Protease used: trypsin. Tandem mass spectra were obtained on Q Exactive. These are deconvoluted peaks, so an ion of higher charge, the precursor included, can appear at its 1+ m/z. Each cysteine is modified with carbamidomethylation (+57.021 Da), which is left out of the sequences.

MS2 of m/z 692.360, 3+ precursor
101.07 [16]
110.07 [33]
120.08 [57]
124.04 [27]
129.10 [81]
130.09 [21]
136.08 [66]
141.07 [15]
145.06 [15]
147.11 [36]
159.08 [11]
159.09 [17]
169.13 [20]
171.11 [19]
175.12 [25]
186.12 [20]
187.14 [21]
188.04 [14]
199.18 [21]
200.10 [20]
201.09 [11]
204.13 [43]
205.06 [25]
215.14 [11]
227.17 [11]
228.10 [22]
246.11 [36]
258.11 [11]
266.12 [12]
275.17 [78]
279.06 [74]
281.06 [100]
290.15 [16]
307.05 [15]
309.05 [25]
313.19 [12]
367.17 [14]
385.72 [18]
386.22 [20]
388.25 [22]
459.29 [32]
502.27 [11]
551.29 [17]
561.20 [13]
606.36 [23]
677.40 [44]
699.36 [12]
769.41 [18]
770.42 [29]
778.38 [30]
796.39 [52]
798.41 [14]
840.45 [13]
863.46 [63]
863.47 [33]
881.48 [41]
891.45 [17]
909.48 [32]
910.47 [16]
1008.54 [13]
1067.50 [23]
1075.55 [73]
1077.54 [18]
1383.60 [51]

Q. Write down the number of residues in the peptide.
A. 21 residues.

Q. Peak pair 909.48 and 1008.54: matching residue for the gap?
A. The interval measures 99.06 and matches valine (V), residue mass 99.07.

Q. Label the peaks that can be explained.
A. y1 +K (147.11), y2 +G (204.13), y3 +A (275.17), y4 +I (388.25), y5 +A (459.29), y6 +F (606.36), y7 +A (677.40), y9 +GE (863.46), b2 +SG (145.06), b3 +T (246.11), b8 (796.39), b9 +I (909.48), b10 +V (1008.54), y1-H2O (129.10), y1-NH3 (130.09), y2-H2O (186.12), b3-H2O (228.10), b8-H2O (778.38), a9 (881.48), internal-GEA (258.11), internal-AFA (290.15), internal-AIAG (313.19), internal-THQ (367.17), Q immonium (101.07), H immonium (110.07), F immonium (120.08)

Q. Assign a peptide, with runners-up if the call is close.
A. SGTLATHQIVGM[+15.9949]GEAFAIAGK
Match confidence: almost certain

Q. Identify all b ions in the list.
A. b2, b3, b8, b9 and b10.

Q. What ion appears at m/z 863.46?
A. The ion observed at m/z 863.46 is y9. It represents the last 9 residues (GEAFAIAGK), charge 1+.

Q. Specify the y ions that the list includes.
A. y1, y2, y3, y4, y5, y6, y7 and y9.